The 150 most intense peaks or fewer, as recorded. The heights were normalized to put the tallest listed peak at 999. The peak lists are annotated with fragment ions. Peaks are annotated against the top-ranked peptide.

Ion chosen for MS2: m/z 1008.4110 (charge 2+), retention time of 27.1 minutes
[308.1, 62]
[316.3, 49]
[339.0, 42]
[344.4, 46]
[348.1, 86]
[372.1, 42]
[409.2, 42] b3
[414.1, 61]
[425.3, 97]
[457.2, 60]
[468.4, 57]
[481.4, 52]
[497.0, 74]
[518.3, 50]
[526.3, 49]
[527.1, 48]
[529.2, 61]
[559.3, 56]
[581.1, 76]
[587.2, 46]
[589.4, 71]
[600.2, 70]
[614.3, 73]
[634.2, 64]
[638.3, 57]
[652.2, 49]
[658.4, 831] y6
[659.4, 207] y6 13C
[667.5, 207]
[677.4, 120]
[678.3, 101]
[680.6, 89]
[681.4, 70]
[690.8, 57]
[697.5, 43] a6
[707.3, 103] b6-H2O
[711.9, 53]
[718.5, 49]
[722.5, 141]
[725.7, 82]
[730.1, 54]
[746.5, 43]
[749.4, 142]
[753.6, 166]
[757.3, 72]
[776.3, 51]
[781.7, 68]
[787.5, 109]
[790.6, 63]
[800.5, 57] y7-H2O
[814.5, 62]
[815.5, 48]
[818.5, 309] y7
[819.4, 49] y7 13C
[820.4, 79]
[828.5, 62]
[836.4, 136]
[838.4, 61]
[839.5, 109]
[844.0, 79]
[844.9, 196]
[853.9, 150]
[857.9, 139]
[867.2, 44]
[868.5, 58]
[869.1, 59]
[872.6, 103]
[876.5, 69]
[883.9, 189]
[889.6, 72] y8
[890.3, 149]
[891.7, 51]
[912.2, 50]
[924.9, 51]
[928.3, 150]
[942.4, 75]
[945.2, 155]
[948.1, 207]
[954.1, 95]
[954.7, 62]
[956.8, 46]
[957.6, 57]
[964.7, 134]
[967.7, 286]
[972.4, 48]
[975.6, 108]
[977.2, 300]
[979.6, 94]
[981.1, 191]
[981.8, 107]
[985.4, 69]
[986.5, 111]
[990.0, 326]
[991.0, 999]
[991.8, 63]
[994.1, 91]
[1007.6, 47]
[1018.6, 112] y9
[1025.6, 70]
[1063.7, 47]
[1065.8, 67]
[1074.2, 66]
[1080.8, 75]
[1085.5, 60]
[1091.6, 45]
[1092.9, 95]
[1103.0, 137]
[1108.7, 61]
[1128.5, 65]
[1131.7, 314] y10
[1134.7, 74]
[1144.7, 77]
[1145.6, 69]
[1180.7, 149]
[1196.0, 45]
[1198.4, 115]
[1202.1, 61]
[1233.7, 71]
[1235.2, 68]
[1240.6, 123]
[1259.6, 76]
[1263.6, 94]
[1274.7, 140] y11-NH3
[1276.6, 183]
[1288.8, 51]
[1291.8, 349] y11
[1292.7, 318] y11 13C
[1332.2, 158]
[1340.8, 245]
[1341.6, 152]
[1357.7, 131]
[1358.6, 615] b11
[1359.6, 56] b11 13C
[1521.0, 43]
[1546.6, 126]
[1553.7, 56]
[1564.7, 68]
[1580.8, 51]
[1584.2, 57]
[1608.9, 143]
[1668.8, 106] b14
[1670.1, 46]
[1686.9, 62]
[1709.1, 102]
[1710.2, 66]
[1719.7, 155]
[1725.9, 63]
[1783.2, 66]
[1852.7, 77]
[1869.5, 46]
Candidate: C[Carbamidomethyl]M[Oxidation]TC[Carbamidomethyl]GVC[Carbamidomethyl]LEAC[Carbamidomethyl]PNVNSK
Confidence in the match: firm, 99%
Next best: none in contention
Molecular formula: C77H130N24O29S5
Monoisotopic mass: 2014.8039 Da
Error: +1.8 ppm
Share of listed intensity explained: 22%
Backbone bonds with an ion: 8 of 16
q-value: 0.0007
Protein: Succinate dehydrogenase iron-sulfur subunit (sdhB, P08066)
Residues the ladder does not order: C1-T3, C4-V6, P12-V14, N15-K17

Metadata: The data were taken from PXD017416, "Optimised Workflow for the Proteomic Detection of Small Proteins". Organism(s): Bacillus subtilis subsp. subtilis str. 168. Sample details: strain: 168 trp+; material: cells (intracellular proteins); extract: Lys-C digest; method: LTQ Orbitrap Elite, CID. Method used for fragmentation: CID. MS2 resolution: low (0.5 m/z tolerance).